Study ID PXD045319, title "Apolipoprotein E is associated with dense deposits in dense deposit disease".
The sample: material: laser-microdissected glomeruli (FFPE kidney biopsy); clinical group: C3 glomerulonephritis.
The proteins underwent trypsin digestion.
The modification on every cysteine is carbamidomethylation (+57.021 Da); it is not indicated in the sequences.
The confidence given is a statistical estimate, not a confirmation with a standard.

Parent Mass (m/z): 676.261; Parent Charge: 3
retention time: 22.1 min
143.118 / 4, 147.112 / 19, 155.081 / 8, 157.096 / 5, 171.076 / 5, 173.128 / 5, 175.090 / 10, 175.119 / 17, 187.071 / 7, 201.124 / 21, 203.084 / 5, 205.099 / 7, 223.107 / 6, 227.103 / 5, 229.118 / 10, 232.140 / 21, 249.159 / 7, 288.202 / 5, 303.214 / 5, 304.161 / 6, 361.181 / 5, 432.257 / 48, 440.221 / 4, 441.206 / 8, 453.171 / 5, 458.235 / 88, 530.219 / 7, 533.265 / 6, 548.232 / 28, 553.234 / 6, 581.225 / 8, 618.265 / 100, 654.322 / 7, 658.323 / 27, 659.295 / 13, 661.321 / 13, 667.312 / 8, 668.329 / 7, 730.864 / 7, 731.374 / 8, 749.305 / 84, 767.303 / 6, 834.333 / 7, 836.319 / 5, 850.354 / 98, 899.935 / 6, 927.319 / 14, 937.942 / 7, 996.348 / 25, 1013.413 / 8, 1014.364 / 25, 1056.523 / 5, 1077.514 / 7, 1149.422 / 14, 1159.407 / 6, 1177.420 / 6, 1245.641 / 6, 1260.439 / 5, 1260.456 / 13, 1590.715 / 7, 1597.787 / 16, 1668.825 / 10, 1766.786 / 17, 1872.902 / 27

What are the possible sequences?
AGEEGHEGCSYTMCPEGR
Confidence: 0.99

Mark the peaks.
mz,ion
175.119,y1
187.071,int(GE)
227.103,int(PE)
232.140,y2
361.181,y3
440.221,y4-H2O
441.206,y4-NH3
453.171,int(EEGH)
458.235,y4
553.234,a6
581.225,b6
618.265,y5
749.305,y6
767.303,b8
850.354,y7
927.319,b9
996.348,b10-H2O
1013.413,y8
1014.364,b10
1149.422,a11
1159.407,b11-H2O
1177.420,b11

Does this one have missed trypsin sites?
Count: 0.

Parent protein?
Tensin-2 (TNS2, Q63HR2), residues 760 to 777.